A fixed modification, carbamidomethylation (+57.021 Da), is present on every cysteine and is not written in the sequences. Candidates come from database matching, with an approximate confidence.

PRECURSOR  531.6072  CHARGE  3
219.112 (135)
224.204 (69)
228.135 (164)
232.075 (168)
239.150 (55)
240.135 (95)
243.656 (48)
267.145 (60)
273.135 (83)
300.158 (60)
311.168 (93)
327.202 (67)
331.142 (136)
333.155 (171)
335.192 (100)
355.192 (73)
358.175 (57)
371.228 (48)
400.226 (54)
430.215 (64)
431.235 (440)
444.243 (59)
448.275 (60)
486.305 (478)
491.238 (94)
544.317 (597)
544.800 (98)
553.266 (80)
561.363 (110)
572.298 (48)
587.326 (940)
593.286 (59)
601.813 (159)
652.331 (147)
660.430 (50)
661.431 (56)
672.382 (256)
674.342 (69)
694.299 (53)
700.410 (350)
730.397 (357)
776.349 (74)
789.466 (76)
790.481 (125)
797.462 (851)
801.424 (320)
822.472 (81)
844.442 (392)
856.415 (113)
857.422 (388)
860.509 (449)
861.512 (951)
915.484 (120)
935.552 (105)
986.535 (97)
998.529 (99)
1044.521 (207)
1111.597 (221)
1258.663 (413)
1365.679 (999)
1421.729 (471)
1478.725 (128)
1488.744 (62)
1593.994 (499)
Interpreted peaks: 486.31 [y4] | 243.66 [y4^2+] | 672.38 [y5] | 801.42 [y6] | 986.54 [y8] | 601.81 [y10^2+] | 1365.68 [y11] | 228.14 [b2] | 674.34 [y11-H2O^2+]
Candidate: NIYDTGKEWPITR [0.99]
Chemical formula: C72H109N19O22
Matched intensity: 19%
Backbone bonds with an ion: 6 of 12
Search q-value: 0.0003
Protein: Alpha-1,2-mannosyltransferase ALG9 (ALG9, P53868)
Position in protein: 455-467
Taxon: Saccharomyces cerevisiae
Neutral mass: 1591.800 Da
Residues whose order the peaks leave open: N1-I2, D4-T5, G6-K7, P10-R13

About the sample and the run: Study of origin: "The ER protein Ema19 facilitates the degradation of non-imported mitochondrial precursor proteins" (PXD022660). Organisms in this study: Chlamydomonas reinhardtii and Saccharomyces cerevisiae. Recorded for this sample: material: cell lysate; medium: full medium with 2% glucose; extract: GFP-Trap co-immunoprecipitation, on-bead tryptic digest. Proteolysis: trypsin. Source instrument: Q Exactive HF. The peak lists were processed by MaxQuant, which moves fragments of known charge to their 1+ m/z.